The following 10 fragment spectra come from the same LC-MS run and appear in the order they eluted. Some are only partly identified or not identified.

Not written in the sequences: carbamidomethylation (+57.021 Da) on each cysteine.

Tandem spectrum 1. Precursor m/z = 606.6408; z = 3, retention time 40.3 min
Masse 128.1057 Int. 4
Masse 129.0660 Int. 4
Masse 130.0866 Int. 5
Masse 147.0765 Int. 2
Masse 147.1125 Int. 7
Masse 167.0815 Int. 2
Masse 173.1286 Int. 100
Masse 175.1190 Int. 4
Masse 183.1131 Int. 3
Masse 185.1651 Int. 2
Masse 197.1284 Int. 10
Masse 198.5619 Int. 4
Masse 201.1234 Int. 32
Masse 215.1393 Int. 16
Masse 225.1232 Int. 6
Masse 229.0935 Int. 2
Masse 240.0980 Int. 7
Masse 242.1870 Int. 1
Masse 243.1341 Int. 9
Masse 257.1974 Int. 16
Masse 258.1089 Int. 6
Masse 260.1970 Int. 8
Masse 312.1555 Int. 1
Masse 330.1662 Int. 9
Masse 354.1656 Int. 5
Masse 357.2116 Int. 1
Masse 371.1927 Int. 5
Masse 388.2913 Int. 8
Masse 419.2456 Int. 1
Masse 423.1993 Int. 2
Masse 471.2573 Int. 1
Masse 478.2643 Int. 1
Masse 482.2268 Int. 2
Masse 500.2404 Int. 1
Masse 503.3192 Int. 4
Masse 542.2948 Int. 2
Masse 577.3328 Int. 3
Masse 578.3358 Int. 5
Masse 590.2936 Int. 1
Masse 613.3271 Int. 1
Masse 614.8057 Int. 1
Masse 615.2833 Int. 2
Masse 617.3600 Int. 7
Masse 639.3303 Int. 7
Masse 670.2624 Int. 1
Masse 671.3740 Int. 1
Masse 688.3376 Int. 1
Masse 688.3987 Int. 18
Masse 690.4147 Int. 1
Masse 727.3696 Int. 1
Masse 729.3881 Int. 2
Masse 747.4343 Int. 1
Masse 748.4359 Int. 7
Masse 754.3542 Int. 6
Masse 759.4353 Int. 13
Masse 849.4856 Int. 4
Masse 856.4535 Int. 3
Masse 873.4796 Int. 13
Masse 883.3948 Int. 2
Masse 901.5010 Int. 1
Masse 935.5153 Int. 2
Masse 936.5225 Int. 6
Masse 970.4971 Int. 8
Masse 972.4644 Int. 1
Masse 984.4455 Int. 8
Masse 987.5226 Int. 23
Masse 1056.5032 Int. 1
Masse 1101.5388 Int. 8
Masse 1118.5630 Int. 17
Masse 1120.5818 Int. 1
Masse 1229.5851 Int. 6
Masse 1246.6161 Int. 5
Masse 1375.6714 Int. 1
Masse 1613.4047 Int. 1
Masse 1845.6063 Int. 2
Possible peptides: {"SLELEQMNNAANDKLK": "99%"}
Precursor mass error: +0.9 ppm
Backbone bonds with an ion: 14 of 15
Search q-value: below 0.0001
Residues whose order the peaks leave open: S1-L2
Peak labels: {"173.1286": "a2", "201.1234": "b2", "987.5226": "y9", "688.3987": "y6", "1118.5630": "y10", "215.1393": "LE-CO internal", "873.4796": "y8", "759.4353": "y7", "243.1341": "LE internal", "330.1662": "b3", "970.4971": "y9-NH3", "260.1970": "y2", "388.2913": "y3", "1101.5388": "y10-NH3", "147.1125": "y1", "240.0980": "EQ-H2O internal", "617.3600": "y5", "258.1089": "EQ internal", "225.1232": "LE-H2O internal", "1229.5851": "y11-NH3", "130.0866": "y1-NH3", "371.1927": "LEQ internal", "1246.6161": "y11", "503.3192": "y4", "183.1131": "b2-H2O", "856.4535": "y8-NH3", "229.0935": "NN internal", "312.1555": "b3-H2O", "471.2573": "NDKL internal", "1375.6714": "y12", "671.3740": "y6-NH3", "614.8057": "y11-H2O 2+", "688.3376": "y12 2+", "357.2116": "DKL internal", "242.1870": "y2-H2O"}
Probably co-isolated: AGFSTGIVTTTR, charge 2, m/z 605.83; its peaks: b2 129.0660, y1 175.1190, y4 478.2643, y5 577.3328, y6 690.4147, y7 747.4343, y9 935.5153

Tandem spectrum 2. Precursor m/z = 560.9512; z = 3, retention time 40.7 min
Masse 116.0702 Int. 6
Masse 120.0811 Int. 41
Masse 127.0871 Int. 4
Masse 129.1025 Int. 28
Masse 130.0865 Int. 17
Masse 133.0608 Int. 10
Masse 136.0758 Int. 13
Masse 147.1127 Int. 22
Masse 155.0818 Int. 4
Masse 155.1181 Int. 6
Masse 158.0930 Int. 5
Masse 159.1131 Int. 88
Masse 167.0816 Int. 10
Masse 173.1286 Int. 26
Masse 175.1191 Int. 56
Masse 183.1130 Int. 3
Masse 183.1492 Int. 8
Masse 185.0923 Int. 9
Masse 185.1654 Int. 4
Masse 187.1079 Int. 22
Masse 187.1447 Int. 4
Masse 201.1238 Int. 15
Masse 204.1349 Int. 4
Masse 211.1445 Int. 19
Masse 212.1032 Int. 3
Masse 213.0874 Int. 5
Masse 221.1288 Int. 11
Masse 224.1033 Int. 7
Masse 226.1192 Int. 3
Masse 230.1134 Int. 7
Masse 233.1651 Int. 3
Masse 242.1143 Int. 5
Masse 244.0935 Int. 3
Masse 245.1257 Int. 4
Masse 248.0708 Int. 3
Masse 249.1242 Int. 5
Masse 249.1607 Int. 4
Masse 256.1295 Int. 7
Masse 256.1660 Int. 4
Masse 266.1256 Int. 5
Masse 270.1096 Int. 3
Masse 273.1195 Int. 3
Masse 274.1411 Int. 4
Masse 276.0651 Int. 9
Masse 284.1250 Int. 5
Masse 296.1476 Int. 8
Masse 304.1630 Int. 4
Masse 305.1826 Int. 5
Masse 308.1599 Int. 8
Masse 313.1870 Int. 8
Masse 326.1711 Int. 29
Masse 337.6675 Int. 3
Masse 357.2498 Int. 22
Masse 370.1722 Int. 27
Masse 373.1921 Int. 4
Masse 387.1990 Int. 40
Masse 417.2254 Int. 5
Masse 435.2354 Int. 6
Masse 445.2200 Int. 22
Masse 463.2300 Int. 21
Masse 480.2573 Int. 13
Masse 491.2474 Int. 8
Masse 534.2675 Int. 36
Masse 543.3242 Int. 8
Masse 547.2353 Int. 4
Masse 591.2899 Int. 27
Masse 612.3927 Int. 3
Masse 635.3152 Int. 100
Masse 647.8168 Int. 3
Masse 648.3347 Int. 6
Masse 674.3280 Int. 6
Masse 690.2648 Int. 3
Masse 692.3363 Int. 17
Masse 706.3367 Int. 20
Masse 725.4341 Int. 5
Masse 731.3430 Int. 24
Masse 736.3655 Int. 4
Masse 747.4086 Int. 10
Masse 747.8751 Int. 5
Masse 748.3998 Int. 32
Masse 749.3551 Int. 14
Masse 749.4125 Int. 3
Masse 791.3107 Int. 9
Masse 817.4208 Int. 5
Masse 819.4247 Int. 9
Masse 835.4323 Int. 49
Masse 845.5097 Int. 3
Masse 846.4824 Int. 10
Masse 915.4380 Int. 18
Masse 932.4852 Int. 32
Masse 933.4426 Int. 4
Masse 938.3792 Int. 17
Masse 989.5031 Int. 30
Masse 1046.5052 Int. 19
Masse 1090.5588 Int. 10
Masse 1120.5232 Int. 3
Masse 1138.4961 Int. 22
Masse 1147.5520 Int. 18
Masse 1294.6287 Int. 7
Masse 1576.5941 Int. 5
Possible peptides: {"SVSLFTGSNCRDPIK": "99%"}
Precursor mass error: +1.0 ppm
Backbone bonds with an ion: 7 of 14
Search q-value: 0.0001
Residues whose order the peaks leave open: S1-V2, G7-D12, P13-I14
Peak labels: {"159.1131": "a2", "120.0811": "imm. F", "326.1711": "DPI internal", "129.1025": "y1-H2O", "357.2498": "y3", "147.1127": "y1", "187.1079": "b2", "1046.5052": "y9", "1147.5520": "y10", "130.0865": "y1-NH3", "256.1295": "b3-H2O", "1294.6287": "y11", "747.8751": "y13 2+", "274.1411": "b3", "647.8168": "y11 2+"}

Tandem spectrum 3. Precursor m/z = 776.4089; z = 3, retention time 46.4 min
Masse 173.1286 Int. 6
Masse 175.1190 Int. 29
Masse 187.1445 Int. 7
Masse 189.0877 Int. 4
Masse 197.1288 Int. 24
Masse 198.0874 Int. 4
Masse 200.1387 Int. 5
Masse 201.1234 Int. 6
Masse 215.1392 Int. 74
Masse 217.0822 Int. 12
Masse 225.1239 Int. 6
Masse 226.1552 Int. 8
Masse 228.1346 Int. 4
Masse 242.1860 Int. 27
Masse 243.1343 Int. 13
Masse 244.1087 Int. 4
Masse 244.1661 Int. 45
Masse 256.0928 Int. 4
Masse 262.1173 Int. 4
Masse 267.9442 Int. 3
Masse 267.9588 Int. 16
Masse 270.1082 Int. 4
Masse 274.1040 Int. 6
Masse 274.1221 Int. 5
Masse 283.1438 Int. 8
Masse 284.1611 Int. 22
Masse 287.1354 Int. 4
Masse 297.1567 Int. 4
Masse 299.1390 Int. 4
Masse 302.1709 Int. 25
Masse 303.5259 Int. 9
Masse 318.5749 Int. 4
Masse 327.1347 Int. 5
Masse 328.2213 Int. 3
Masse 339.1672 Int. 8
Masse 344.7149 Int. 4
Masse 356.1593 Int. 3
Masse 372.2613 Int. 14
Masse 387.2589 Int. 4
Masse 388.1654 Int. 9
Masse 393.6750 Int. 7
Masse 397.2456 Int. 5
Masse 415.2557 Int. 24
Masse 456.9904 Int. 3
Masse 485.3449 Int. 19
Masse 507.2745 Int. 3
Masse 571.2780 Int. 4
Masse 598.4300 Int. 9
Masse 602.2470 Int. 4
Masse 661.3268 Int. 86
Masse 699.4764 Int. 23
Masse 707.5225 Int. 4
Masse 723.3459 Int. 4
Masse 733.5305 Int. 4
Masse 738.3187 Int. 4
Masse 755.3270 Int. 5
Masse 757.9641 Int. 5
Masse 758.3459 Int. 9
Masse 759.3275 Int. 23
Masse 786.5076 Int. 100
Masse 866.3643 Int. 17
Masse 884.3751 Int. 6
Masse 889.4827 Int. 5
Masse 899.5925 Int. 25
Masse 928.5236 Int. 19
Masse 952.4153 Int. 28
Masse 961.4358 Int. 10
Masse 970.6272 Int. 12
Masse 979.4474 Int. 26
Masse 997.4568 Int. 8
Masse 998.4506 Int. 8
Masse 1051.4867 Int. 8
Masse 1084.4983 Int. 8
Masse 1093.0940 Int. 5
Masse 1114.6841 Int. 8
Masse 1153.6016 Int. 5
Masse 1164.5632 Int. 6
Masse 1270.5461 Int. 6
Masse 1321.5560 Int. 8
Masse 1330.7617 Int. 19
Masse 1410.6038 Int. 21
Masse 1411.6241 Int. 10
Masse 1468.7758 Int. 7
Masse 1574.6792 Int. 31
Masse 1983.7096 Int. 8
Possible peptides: {"EINSSDHTISEGSAISTILKPK": "99%"}
Precursor mass error: +1.4 ppm
Backbone bonds with an ion: 14 of 21
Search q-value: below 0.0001
Residues whose order the peaks leave open: E1-I2, N3-T8, P21-K22
Peak labels: {"786.5076": "y7", "215.1392": "a2", "244.1661": "y2", "242.1860": "LK internal", "979.4474": "b9-H2O", "302.1709": "TIS internal", "899.5925": "y8", "415.2557": "ISTI internal", "699.4764": "y6", "284.1611": "TIS-H2O internal", "1410.6038": "b14-H2O", "1330.7617": "y13", "485.3449": "y4", "866.3643": "b8-H2O", "372.2613": "y3", "243.1343": "b2", "970.6272": "y9", "217.0822": "SE internal", "598.4300": "y5", "997.4568": "b9", "1084.4983": "b10", "1114.6841": "y11", "339.1672": "b3-H2O", "226.1552": "y2-H2O", "884.3751": "b8", "274.1040": "SEG internal", "1270.5461": "b12", "201.1234": "IS internal", "173.1286": "IS-CO internal", "225.1239": "b2-H2O", "200.1387": "IN-CO internal", "189.0877": "ST internal", "228.1346": "IN internal", "256.0928": "SEG-H2O internal", "328.2213": "TIL internal"}

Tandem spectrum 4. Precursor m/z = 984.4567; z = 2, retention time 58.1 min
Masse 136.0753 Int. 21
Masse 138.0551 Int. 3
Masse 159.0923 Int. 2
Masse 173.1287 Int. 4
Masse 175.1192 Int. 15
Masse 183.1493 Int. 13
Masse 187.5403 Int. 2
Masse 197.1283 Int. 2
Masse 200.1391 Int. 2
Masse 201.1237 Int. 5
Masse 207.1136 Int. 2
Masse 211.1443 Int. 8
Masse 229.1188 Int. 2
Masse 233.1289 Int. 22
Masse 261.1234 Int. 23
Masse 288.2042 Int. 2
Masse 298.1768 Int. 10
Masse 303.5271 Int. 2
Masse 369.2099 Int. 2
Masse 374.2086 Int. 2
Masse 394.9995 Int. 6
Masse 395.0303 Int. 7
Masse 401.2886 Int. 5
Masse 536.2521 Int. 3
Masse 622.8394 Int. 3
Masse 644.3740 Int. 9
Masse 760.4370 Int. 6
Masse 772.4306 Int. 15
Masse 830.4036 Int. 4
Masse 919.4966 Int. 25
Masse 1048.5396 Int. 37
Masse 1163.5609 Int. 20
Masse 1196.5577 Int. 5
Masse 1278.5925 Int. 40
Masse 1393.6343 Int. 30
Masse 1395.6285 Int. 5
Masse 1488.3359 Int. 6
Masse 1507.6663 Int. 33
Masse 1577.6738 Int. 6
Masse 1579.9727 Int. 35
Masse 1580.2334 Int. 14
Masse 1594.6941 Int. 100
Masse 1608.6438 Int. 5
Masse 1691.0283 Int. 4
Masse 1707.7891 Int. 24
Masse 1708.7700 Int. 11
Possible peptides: {"YPLSNDDDEFQNELIR": "99%"}
Precursor mass error: +4.1 ppm
Backbone bonds with an ion: 13 of 15
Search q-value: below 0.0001
Residues whose order the peaks leave open: Y1-P2, N12-E13
Peak labels: {"1594.6941": "y13", "1278.5925": "y10", "1048.5396": "y8", "1507.6663": "y12", "1393.6343": "y11", "919.4966": "y7", "1707.7891": "y14", "261.1234": "b2", "233.1289": "a2", "136.0753": "imm. Y", "1163.5609": "y9", "175.1192": "y1", "772.4306": "y6", "183.1493": "PL-CO internal", "298.1768": "PLS internal", "644.3740": "y5", "211.1443": "PL internal", "1577.6738": "y13-NH3", "201.1237": "LS internal", "401.2886": "y3", "173.1287": "LS-CO internal", "374.2086": "b3", "288.2042": "y2"}

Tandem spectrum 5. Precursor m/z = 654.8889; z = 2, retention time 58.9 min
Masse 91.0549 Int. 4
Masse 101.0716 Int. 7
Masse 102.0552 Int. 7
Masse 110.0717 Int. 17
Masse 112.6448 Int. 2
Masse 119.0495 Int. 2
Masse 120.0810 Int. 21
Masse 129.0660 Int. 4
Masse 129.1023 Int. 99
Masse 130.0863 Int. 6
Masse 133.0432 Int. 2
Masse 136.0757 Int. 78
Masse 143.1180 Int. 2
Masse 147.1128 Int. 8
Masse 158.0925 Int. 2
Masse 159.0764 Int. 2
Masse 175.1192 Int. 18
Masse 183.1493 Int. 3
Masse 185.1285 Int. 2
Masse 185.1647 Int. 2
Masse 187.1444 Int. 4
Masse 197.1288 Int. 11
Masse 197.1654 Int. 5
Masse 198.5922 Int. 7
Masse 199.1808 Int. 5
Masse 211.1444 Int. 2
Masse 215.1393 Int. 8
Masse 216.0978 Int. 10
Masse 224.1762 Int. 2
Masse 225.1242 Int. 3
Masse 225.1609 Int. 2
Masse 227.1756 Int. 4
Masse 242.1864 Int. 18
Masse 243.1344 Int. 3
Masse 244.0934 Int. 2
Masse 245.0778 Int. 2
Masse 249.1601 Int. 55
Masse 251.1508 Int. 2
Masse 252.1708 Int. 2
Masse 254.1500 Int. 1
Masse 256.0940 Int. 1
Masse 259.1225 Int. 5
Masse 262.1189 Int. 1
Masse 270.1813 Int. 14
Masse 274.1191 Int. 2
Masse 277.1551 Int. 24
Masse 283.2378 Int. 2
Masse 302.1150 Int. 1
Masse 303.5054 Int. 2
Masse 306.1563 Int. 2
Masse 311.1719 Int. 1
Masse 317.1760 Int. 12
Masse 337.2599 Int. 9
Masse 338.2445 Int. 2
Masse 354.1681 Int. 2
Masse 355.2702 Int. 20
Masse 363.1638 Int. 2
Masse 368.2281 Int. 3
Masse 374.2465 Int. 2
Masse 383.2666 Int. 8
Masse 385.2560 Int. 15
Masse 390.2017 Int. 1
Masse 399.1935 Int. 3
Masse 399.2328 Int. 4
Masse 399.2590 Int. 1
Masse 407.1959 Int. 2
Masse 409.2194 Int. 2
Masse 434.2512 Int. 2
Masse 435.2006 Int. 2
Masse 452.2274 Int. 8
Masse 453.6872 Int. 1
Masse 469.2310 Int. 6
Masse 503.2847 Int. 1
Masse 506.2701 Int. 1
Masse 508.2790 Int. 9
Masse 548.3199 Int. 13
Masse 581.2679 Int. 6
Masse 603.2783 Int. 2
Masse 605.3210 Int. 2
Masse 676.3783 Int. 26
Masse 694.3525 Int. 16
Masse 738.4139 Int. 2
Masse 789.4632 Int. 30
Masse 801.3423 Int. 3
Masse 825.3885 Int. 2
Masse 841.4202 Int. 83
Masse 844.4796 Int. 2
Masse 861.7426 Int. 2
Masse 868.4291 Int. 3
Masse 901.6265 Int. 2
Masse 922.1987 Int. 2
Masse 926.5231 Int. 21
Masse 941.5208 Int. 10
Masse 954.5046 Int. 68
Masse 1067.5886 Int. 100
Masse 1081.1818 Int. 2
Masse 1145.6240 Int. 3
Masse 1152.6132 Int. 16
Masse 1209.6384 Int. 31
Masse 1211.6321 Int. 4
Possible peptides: {"LKLIFLENYR": "99%"}
Precursor mass error: +2.4 ppm
Backbone bonds with an ion: 7 of 9
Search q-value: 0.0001
Residues whose order the peaks leave open: L1-K2, N8-Y9
Peak labels: {"1067.5886": "y8", "841.4202": "y6", "136.0757": "imm. Y", "954.5046": "y7", "120.0810": "imm. F", "355.2702": "b3", "242.1864": "b2", "175.1192": "y1", "694.3525": "y5", "216.0978": "EN-CO internal", "337.2599": "b3-H2O", "452.2274": "y3", "215.1393": "LE-CO internal", "102.0552": "imm. E", "581.2679": "y4", "199.1808": "LI-CO internal", "227.1756": "LI internal", "225.1242": "LE-H2O internal", "243.1344": "LE internal", "374.2465": "LIF internal", "225.1609": "b2-NH3", "338.2445": "b3-NH3", "224.1762": "b2-H2O", "158.0925": "y1-NH3", "244.0934": "EN internal", "435.2006": "y3-NH3", "503.2847": "IFLE internal", "390.2017": "FLE internal"}
Probably co-isolated: LYITNFGPEHLQYPIR, charge 3, m/z 654.35; its peaks: b2 277.1551, y3 385.2560, y4 548.3199, y5 676.3783, y6 789.4632, y7 926.5231, y9 1152.6132, y10 1209.6384

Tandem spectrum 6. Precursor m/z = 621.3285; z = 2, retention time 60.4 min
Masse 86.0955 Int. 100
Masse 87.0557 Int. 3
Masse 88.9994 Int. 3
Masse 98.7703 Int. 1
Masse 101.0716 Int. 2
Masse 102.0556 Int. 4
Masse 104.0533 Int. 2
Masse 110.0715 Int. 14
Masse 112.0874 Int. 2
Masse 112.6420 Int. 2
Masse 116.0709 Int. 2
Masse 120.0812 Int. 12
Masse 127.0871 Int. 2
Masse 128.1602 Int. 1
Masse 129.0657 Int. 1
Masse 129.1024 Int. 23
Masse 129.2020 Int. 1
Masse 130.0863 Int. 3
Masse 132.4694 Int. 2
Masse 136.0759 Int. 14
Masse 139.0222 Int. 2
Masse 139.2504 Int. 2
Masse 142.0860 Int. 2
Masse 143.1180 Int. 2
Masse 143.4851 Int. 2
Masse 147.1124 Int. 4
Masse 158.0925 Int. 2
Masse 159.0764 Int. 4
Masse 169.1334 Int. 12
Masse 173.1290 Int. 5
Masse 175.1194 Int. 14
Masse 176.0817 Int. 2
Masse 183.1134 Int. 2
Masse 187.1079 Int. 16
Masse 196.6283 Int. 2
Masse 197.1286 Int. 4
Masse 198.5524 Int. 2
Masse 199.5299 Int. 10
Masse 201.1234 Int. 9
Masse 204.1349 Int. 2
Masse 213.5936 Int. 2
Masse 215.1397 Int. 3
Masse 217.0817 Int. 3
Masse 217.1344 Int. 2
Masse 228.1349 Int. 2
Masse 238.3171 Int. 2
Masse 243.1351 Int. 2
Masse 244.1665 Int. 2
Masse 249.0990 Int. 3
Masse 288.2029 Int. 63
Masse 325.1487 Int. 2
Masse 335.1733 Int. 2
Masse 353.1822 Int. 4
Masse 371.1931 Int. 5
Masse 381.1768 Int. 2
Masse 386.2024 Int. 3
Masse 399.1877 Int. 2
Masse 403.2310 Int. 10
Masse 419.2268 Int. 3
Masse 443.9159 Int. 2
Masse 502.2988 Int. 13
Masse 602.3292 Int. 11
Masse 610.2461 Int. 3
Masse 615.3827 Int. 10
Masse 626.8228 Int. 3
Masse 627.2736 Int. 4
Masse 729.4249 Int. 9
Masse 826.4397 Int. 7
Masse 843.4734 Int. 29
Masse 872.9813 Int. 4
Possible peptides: {"(-17.03)-QSSINNIVDIR": "99%"}
Precursor mass error: +1.0 ppm
Backbone bonds with an ion: 7 of 10
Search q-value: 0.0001
Residues whose order the peaks leave open: Q1-I4
Peak labels: {"86.0955": "imm. L/I", "288.2029": "y2", "843.4734": "y7", "175.1194": "y1", "502.2988": "y4", "615.3827": "y5", "403.2310": "y3", "201.1234": "SI internal", "729.4249": "y6", "826.4397": "y7-NH3", "173.1290": "SI-CO internal", "371.1931": "a4", "627.2736": "b6", "386.2024": "y3-NH3", "610.2461": "b6-NH3", "87.0557": "imm. N", "101.0716": "imm. Q", "381.1768": "b4-H2O", "228.1349": "IN internal", "183.1134": "SI-H2O internal", "399.1877": "b4", "158.0925": "y1-NH3", "112.0874": "imm. R-NH3"}

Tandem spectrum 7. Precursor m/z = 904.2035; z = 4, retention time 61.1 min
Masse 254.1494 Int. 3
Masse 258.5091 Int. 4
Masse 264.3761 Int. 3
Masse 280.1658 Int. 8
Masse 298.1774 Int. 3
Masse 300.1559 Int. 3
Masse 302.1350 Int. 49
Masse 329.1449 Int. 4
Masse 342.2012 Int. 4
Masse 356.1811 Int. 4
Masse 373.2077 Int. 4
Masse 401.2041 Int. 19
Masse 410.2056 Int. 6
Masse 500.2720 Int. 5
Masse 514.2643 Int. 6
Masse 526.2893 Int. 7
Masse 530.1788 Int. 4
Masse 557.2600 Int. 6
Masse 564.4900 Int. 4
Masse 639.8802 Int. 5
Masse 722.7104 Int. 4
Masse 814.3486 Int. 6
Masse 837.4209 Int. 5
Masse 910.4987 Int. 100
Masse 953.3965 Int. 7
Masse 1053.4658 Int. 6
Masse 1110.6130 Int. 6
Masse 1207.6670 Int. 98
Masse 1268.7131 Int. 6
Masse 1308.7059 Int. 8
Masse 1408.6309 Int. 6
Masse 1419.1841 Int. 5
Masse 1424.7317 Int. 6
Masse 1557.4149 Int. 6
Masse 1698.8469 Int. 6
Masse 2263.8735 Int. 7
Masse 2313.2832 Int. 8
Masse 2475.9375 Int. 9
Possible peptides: {"TAEVVATGEDDHINPSILDVNDTPSIPSVIEHTK": "60%", "other": "40%"}
Peak labels: {"910.4987": "y8", "1207.6670": "y11", "302.1350": "b3", "401.2041": "b4", "1308.7059": "y12", "280.1658": "PSI-H2O internal", "526.2893": "PSILD internal", "514.2643": "y4", "1110.6130": "y10", "500.2720": "b5", "342.2012": "ILD internal", "373.2077": "a4", "329.1449": "DVN internal", "298.1774": "PSI internal", "300.1559": "AEV internal"}

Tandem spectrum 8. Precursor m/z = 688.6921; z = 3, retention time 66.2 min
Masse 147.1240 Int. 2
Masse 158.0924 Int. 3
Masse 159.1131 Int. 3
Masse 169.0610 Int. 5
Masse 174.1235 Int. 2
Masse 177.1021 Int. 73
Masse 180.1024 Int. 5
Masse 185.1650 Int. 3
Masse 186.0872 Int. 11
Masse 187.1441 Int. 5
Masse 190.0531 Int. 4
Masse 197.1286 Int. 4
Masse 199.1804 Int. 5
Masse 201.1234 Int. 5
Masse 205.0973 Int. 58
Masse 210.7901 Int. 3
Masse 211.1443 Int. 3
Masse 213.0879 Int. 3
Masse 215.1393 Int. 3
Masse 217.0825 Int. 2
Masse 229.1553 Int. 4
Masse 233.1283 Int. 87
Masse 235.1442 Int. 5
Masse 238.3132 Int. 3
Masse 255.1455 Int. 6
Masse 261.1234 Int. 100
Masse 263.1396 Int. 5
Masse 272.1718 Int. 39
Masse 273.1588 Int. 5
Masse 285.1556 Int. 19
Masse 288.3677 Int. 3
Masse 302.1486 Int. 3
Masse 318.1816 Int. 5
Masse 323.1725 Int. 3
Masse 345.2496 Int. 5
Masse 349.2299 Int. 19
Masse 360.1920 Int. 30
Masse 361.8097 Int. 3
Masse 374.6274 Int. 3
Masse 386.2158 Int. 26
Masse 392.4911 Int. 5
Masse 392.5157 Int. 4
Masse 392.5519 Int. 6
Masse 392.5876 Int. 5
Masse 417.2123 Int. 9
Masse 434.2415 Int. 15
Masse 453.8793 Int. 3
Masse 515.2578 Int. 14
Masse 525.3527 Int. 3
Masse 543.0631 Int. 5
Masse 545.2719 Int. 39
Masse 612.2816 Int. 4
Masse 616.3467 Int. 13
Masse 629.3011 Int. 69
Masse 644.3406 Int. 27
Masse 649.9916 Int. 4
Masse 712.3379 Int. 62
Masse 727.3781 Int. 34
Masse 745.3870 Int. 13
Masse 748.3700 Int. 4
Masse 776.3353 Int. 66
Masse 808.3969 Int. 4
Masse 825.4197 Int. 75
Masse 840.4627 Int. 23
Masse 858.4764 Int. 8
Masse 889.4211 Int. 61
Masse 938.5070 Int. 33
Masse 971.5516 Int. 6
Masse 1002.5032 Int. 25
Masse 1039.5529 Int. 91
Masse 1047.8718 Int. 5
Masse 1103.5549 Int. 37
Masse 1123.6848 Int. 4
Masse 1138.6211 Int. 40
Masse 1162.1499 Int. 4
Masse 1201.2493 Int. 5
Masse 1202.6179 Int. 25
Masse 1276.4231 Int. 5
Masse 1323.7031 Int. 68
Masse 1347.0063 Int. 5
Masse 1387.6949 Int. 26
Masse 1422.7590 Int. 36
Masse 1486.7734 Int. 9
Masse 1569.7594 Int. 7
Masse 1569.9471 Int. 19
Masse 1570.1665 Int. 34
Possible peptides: {"GFIPYVGQVTIIM(+15.99)NENPR": "99%"}
Precursor mass error: +1.7 ppm
Backbone bonds with an ion: 14 of 17
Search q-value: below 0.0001
Residues whose order the peaks leave open: G1-F2, G7-Q8, P17-R18
Peak labels: {"1039.5529": "y9-CH4SO", "825.4197": "y14 2+", "177.1021": "a2", "629.3011": "y5", "1323.7031": "y12-CH4SO", "776.3353": "y6", "712.3379": "y6-CH4SO", "889.4211": "y7", "205.0973": "b2", "1138.6211": "y10-CH4SO", "272.1718": "y2", "545.2719": "PYVGQ internal", "1103.5549": "y9", "938.5070": "y8-CH4SO", "360.1920": "PYV internal", "644.3406": "PYVGQV internal", "386.2158": "y3", "1387.6949": "y12", "1202.6179": "y10", "1002.5032": "y8", "285.1556": "VGQ internal", "515.2578": "y4", "417.2123": "PYVG internal", "1486.7734": "y13", "255.1455": "y2-NH3", "318.1816": "b3", "158.0924": "y1-NH3"}

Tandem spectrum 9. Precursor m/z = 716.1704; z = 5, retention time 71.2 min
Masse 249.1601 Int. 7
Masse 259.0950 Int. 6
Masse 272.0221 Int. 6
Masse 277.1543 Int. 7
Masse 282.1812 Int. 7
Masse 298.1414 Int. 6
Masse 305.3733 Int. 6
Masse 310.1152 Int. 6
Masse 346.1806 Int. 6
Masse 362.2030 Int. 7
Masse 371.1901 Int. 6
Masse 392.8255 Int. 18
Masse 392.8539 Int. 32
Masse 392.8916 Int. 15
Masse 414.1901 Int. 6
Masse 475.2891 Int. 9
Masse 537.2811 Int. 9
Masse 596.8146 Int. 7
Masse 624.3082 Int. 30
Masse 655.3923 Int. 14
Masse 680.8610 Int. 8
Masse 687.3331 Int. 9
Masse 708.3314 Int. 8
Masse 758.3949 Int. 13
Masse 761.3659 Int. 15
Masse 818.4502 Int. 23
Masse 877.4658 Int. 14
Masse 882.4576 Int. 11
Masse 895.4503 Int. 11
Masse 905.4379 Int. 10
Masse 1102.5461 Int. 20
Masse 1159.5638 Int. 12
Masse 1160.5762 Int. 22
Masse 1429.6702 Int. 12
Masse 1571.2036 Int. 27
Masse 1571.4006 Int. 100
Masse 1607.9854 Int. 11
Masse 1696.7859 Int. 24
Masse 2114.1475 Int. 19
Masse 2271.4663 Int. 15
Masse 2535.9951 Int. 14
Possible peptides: {"ELQLHHHSPIVSLYIIDAVDHGPIMHSQAYR": "90%"}
Precursor mass error: +1.7 ppm
Backbone bonds with an ion: 12 of 30
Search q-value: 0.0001
Residues whose order the peaks leave open: E1-Q3, L4-H6, S8-I10, V11-I15, D17-H21, P23-I24, Q28-R31
Peak labels: {"624.3082": "y5", "1696.7859": "y15", "1102.5461": "y9", "761.3659": "y6", "758.3949": "b6", "1159.5638": "y10", "895.4503": "b7", "905.4379": "y16 2+", "537.2811": "y4", "680.8610": "b12-H2O 2+", "596.8146": "b10 2+", "371.1901": "b3", "298.1414": "y7 3+", "310.1152": "DHG internal"}

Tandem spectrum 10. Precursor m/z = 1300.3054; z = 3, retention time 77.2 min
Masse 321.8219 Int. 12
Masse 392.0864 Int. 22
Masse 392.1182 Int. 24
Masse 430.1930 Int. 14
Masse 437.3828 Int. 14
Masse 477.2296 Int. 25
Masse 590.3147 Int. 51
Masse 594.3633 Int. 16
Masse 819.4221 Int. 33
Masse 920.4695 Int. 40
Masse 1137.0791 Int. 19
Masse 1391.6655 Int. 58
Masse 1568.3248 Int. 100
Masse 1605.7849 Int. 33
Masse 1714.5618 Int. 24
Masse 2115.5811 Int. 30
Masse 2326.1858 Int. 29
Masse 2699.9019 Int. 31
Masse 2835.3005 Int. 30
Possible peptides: {"SEVNPTIISDNQCNPGLVNLQTLNDELTTQLNESK": "60%", "other": "40%"}
Peak labels: {"1391.6655": "y12", "590.3147": "y5", "920.4695": "y8", "1605.7849": "y14", "819.4221": "y7", "477.2296": "y4", "594.3633": "PGLVNL internal", "430.1930": "b4"}

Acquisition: Source organism: Schistosoma mansoni. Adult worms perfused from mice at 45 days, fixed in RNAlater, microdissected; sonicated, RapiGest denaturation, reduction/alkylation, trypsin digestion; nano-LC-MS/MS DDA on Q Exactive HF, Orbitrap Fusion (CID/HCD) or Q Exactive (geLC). The sample: material: esophageal fragment; time: adult, 45 days after mouse infection. The proteins were cleaved with trypsin.